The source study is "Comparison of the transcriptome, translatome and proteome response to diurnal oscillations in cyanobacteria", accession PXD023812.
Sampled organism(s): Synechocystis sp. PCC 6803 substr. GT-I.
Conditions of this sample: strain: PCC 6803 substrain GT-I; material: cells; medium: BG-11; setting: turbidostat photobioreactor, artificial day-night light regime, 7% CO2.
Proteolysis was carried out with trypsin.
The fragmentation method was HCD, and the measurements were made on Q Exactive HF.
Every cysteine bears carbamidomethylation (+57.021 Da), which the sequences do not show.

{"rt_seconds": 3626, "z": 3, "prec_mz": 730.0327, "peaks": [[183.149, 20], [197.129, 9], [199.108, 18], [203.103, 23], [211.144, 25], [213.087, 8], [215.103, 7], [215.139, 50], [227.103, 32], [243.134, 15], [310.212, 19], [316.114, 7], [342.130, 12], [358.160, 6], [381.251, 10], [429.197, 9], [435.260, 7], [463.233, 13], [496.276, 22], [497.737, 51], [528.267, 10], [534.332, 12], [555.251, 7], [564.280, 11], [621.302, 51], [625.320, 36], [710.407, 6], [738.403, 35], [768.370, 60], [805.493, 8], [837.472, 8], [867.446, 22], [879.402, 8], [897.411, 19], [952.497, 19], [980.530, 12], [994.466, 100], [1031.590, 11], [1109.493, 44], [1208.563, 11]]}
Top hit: EIPIVADELVDPEFGTGCVK
Conf.: 99%
Theoretical neutral mass: 2187.0769 Da | Mass error: -0.3 ppm | Matched intensity: 90% | Backbone bonds with an ion: 11 of 19 | Protein's organism: Synechocystis sp.
Marked peaks: 463.233 [y4] | 564.280 [y5] | 621.302 [y6] | 768.370 [y7] | 897.411 [y8] | 994.466 [y9] | 497.737 [y9++] | 1109.493 [y10] | 555.251 [y10++] | 1208.563 [y11] | 243.134 [b2] | 738.403 [b7] | 867.446 [b8] | 980.530 [b9] | 879.402 [y8-H2O] | 435.260 [b4-H2O] | 534.332 [b5-H2O] | 215.139 [a2] | 710.407 [a7] | 183.149 [internal IP-CO] | 199.108 [internal PE-CO] | 211.144 [internal IP] | 213.087 [internal DP] | 215.103 [internal VD] | 227.103 [internal PE] | 310.212 [internal PIV] | 316.114 [internal ADE] | 342.130 [internal DPE] | 358.160 [internal DEL] | 381.251 [internal PIVA] | 429.197 [internal ADEL] | 496.276 [internal PIVAD] | 625.320 [internal PIVADE]